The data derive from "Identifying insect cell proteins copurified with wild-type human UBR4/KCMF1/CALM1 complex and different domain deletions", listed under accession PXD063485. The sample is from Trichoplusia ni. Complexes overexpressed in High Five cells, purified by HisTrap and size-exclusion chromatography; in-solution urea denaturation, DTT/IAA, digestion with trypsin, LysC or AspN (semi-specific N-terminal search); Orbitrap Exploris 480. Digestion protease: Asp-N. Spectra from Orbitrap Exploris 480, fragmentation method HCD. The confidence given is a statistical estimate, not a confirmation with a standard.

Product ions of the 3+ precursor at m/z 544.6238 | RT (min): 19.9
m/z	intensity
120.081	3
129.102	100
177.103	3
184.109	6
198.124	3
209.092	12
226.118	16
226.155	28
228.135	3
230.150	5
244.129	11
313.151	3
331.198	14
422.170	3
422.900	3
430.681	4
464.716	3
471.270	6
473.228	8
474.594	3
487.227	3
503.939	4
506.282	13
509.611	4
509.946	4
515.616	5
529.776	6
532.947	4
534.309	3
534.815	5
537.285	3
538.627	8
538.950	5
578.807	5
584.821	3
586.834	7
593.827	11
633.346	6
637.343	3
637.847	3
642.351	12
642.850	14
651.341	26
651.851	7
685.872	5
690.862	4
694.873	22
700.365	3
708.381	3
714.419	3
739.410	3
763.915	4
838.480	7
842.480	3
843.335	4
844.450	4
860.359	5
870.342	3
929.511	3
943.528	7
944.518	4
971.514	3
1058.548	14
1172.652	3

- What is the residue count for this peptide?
  Its length is 14 residues.

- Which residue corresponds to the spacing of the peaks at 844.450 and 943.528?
  The match is valine (V): gap 99.078, residue mass 99.068.

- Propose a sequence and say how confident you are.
  DKSETKVERVEPKS
Est. probability: 0.99

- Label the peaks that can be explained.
  331.198 -> y3 +PKS, 844.450 -> y7, 943.528 -> y8 +V, 1172.652 -> y10 +TK, 586.834 -> y10^2+, 694.873 -> y12^2+ +SE, 506.282 -> y13^3+ +K, 244.129 -> b2 +DK, 537.285 -> b9^2+, 651.341 -> b11^2+ +VE, 763.915 -> b13^2+ +PK, 642.351 -> y11-18^2+, 642.850 -> y11-17^2+, 685.872 -> y12-18^2+, 226.118 -> b2-18, 313.151 -> b3-18, 690.862 -> b12-18^2+, 538.627 -> parent-18^3+, 538.950 -> parent-17^3+